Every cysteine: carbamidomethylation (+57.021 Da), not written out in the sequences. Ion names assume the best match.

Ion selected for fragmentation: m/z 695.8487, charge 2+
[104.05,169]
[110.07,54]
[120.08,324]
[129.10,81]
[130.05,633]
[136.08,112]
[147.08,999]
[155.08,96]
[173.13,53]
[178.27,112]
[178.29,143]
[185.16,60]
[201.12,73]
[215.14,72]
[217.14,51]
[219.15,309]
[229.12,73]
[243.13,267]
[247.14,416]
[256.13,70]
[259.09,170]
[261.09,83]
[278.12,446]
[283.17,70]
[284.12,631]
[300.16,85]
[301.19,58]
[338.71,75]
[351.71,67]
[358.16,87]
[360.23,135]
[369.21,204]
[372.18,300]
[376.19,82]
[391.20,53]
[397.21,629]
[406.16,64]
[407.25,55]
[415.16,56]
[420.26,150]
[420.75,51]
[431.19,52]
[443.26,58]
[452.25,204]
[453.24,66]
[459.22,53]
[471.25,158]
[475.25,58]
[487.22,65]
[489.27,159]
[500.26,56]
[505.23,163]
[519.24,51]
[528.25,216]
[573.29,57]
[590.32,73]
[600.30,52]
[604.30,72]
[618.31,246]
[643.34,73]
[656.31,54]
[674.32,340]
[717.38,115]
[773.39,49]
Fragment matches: 104.05 [immonium M], 120.08 [immonium F], 130.05 [y1-NH3], 147.08 [y1], 155.08 [internal-PG], 201.12 [internal-EV-CO], 215.14 [internal-IE-CO], 219.15 [a2], 229.12 [internal-EV], 243.13 [internal-IE], 247.14 [b2], 259.09 [internal-EE], 261.09 [y2-NH3], 278.12 [y2], 284.12 [internal-PGE], 300.16 [internal-GEL], 358.16 [internal-EEV], 360.23 [b3], 372.18 [internal-IEE], 391.20 [y3], 397.21 [internal-PGEL], 489.27 [b4], 528.25 [internal-PGELM], 590.32 [a5], 600.30 [b5-H2O], 618.31 [b5], 656.31 [y6-H2O], 674.32 [y6], 717.38 [b6], 773.39 [y7]
Best hit: FVIEEVPGELMQ
Confidence: near certain, 99%
Elemental formula: C63H99N13O20S | Precursor error: -1.5 ppm | Share of listed intensity explained: 72% | Cleavages seen: 8 of 11 | Cleavage: one end was not made by the enzyme | Residues whose order the peaks leave open: F1-V2, P7-E9

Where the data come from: Species sampled: Homo sapiens. The sample: material: conditioned medium; strain: follower subpopulation. Protease: trypsin. Acquired on Thermo Orbitrap Fusion Lumos Tribrid with HCD.